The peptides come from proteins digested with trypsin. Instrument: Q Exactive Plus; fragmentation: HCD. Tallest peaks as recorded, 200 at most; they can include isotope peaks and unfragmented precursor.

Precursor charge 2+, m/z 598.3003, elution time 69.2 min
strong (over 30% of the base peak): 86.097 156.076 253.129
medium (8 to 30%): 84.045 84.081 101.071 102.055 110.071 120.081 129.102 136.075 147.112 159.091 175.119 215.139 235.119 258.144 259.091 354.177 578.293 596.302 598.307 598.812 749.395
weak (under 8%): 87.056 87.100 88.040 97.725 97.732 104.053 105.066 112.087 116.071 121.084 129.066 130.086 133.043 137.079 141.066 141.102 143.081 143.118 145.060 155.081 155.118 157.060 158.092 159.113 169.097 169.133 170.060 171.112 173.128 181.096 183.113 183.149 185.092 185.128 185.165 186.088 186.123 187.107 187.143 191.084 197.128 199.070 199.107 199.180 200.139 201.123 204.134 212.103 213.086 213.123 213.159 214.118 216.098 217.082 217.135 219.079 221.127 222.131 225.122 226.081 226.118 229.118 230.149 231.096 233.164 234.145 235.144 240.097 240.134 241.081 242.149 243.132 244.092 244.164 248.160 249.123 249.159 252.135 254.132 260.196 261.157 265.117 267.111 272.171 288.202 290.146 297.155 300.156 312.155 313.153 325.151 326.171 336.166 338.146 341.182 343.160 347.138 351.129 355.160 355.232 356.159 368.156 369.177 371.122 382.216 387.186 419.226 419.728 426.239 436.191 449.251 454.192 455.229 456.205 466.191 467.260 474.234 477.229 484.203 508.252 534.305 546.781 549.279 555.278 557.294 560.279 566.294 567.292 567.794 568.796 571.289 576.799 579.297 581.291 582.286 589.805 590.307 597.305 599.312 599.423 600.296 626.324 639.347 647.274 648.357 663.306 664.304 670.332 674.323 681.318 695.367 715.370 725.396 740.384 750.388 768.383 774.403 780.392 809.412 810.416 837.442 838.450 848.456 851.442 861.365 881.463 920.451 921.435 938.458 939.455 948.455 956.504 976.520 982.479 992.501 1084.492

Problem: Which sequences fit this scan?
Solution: SGLENVELTPH (99%)

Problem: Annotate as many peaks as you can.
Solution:
ion	m/z
imm(E-H2O)	84.045
imm(L/I)	86.097
imm(N)	87.056
imm(L/I)+i	87.100
imm(E)	102.055
imm(H)	110.071
b2	145.060
y1	156.076
a3	230.149
y2-H2O	235.119
b3-H2O	240.134
y2	253.129
y2+i	254.132
b3	258.144
internal GLE	300.156
internal ENV-H2O	325.151
y3-H2O	336.166
internal ENV	343.160
y3	354.177
b4-H2O	369.177
b4	387.186
y4-H2O	449.251
y4	467.260
b5-NH3	484.203
y5-H2O	578.293
y5-H2O+i	579.297
b6-H2O	582.286
y5	596.302
y5+i	597.305
b6	600.296
y6	695.367
y7	809.412
y7+i	810.416
y8-H2O	920.451
y8-NH3	921.435
y8	938.458
y8+i	939.455

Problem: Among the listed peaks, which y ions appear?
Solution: y1, y2, y3, y4, y5, y6, y7 and y8.